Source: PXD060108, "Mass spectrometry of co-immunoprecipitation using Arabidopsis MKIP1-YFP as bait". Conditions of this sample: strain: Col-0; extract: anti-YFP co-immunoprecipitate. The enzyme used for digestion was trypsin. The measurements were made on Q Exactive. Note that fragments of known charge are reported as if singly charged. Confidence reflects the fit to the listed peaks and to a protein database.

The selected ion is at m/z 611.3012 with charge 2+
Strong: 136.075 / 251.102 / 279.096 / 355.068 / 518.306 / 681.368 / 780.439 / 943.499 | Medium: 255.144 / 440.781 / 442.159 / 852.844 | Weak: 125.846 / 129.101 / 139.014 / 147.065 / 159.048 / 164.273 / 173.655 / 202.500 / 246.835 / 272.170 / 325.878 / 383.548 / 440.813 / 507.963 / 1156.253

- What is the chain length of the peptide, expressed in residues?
  Length: 9 residues.

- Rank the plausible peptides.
  * DYYVYFVPR (almost certain, 99%)

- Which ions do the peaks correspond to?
  136.075: imm. Y | 251.102: a2 | 255.144: y2-NH3 | 272.170: y2 | 279.096: b2 | 442.159: b3 | 518.306: y4 | 681.368: y5 | 780.439: y6 | 943.499: y7

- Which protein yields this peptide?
  Vacuolar protein-sorting-associated protein 33 homolog (VPS33, Q94KJ7), residues 108 to 116 (not unique: other genes encoding it, 2).

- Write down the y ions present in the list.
  y2, y4, y5, y6 and y7.

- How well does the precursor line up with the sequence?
  Taking 611.3006 as the calculated m/z, the error equals +1.0 ppm.